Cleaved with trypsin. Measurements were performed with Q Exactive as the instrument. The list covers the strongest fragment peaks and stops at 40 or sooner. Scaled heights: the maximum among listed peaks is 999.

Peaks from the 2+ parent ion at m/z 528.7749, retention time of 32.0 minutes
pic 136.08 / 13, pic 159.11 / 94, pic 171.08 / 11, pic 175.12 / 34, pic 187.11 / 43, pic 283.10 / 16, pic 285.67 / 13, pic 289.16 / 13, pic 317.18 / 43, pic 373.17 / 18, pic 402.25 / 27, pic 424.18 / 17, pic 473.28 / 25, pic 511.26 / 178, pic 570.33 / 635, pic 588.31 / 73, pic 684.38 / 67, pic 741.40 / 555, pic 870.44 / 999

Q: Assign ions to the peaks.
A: y1 (175.12), y2 (289.16), y3 (402.25), y4 (473.28), y5 (570.33), y5²⁺ (285.67), y6 (684.38), y7 (741.40), y8 (870.44), b2 (187.11), b4 (373.17), a2 (159.11)

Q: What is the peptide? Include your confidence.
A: SVEGNPALNR
Conf.: confident, 99%
Alternatives: none close

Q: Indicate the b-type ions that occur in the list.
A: b2 and b4.

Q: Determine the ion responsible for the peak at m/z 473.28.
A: m/z 473.28, ion y4, the last 4 residues (ALNR), charge 1+.

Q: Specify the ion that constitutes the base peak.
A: m/z 870.44 is identified as y8, representing the last 8 residues (EGNPALNR), charge 1+.

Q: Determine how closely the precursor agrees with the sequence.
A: Theory gives m/z 528.7753; the error is then -0.7 ppm.